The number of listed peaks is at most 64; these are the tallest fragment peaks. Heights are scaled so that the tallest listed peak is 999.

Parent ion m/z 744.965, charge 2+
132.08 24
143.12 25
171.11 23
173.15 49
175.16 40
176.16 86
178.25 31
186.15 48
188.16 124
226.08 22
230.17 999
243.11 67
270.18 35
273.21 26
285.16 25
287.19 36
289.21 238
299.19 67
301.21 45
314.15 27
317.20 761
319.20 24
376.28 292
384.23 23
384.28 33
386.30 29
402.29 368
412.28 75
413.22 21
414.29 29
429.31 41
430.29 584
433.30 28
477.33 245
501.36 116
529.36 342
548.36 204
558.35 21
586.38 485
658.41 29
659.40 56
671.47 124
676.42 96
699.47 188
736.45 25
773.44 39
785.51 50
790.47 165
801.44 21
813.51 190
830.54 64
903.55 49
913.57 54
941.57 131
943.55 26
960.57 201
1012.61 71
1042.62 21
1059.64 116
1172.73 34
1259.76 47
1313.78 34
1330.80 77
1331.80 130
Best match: [TMT6plex]-SIVGLNQATK[TMT6plex]
How sure: 99%
Modifications: a TMT 6/10/11-plex tag on the N-terminus and a TMT 6/10/11-plex tag on K10
Molecular formula: C60[13C]8H119N15[15N]2O19
Calculated mass: 1487.9077 Da
Bond coverage: 9 of 9
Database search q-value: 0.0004
From protein: ABC transporter related (Dhaf_2999, B8FYU9)
Protein's organism: Desulfitobacterium hafniense
Precursor neutral mass: 1487.915 Da
Stretches of unproven order: none
Marked peaks:
143.12	int GL-CO
171.11	int GL
230.17	tag ion
243.11	int NQ
270.18	int IVG
285.16	int GLN
289.21	a(1)
314.15	int NQA
317.20	b(1)
376.28	y(1)
384.23	int VGLN
402.29	a(2)
412.28	b(2)-H2O
413.22	int GLNQ
430.29	b(2)
477.33	y(2)
501.36	a(3)
529.36	b(3)
548.36	y(3)
586.38	b(4)
658.41	y(4)-H2O
659.40	y(4)-NH3
671.47	a(5)
676.42	y(4)
699.47	b(5)
736.45	precursor-NH3^2
773.44	y(5)-NH3
785.51	a(6)
790.47	y(5)
813.51	b(6)
903.55	y(6)
913.57	a(7)
941.57	b(7)
943.55	y(7)-NH3
960.57	y(7)
1012.61	b(8)
1042.62	y(8)-NH3
1059.64	y(8)
1172.73	y(9)

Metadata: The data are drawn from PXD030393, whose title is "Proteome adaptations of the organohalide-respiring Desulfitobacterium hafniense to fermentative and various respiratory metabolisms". Organism: Desulfitobacterium hafniense DCB-2. Conditions of this sample: strain: DCB-2; material: cells; extract: OFF-Gel peptide fraction; fraction: 12. Proteins were cut into peptides with trypsin. Instrument used: Orbitrap Fusion Lumos. Fragmentation used: HCD.